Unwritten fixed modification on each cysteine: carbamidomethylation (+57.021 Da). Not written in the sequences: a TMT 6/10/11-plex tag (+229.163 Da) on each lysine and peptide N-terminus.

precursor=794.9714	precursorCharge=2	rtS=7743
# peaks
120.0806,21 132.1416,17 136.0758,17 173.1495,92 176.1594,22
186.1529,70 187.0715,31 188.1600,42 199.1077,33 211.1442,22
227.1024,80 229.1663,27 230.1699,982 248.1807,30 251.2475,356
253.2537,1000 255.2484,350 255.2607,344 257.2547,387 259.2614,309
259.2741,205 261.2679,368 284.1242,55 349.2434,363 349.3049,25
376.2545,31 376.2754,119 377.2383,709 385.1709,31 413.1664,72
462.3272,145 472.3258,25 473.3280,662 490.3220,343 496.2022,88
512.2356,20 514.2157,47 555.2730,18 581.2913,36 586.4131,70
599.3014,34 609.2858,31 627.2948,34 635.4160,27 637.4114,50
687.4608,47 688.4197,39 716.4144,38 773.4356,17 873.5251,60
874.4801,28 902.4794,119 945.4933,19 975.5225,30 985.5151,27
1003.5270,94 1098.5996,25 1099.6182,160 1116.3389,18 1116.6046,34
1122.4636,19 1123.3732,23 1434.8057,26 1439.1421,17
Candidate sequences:
#1 FLPEGETLPK (almost certain)
Modified residues: only the fixed ones | Formula: C69[13C]8H123N13[15N]2O20 | Monoisotopic mass: 1587.9278 Da | Intensity explained: 50% | Bond coverage: 8 of 9 | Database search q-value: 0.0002 | Protein: Proteasomal ubiquitin receptor ADRM1 (MGAL_10B066593, A0A8B6FA13) | Taxon: Mytilus galloprovincialis | Precursor neutral mass: 1587.928 Da | Order not fixed by the main ion series: P3-E4
Fragment ions: 376.2754 [y1]; 473.3280 [y2]; 586.4131 [y3]; 687.4608 [y4]; 873.5251 [y6]; 1099.6182 [y8]; 377.2383 [b1]; 490.3220 [b2]; 716.4144 [b4]; 773.4356 [b5]; 902.4794 [b6]; 1003.5270 [b7]; 1116.6046 [b8]; 985.5151 [b7-H2O]; 1098.5996 [b8-H2O]; 349.2434 [a1]; 462.3272 [a2]; 688.4197 [a4]; 874.4801 [a6]; 284.1242 [int. PEG]; 413.1664 [int. PEGE]; 514.2157 [int. PEGET]; 627.2948 [int. PEGETL]; 120.0806 [immonium F]; 230.1699 [whole tag]

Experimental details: Source species: Mytilus galloprovincialis. The sample: material: oocytes; multiplexed conditions: seawater control, DMSO 1.5 M, ethylene glycol 1.5 M, each cryoprotectant with flash freezing or monitored slow freezing; fraction: 5. Proteins were proteolysed with trypsin. The spectra were recorded on LTQ Orbitrap Elite.